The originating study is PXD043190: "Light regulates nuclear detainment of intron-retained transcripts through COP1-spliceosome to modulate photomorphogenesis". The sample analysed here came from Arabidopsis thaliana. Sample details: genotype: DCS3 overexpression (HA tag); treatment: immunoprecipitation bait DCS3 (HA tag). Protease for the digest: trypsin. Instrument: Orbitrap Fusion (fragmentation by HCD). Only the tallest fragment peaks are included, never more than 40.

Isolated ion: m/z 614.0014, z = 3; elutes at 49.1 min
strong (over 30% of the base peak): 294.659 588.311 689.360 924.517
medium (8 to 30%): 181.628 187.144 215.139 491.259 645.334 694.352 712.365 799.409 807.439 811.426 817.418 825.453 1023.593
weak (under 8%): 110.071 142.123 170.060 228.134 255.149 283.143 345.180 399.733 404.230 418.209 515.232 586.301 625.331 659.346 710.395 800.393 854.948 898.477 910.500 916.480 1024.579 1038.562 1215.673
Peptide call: ITSSVHSIVVQTPSGTAR
P(correct): 99%
Calculated mass: 1838.9850 Da
Intensity explained: 77%
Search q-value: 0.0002
Measured neutral mass: 1838.982 Da
Peak assignments: 404.230 y4, 491.259 y5 +S, 588.311 y6 +P, 294.659 y6²⁺, 689.360 y7 +T, 345.180 y7²⁺, 817.418 y8 +Q, 916.480 y9 +V, 1215.673 y12 +SIV, 215.139 b2 +IT, 625.331 b6, 712.365 b7 +S, 825.453 b8 +I, 924.517 b9 +V, 1023.593 b10 +V, 799.409 y8-H2O, 800.393 y8-NH3, 898.477 y9-H2O, 854.948 y17-H2O²⁺, 694.352 b7-H2O, 807.439 b8-H2O, 187.144 a2, 228.134 int(VQ), 110.071 H immonium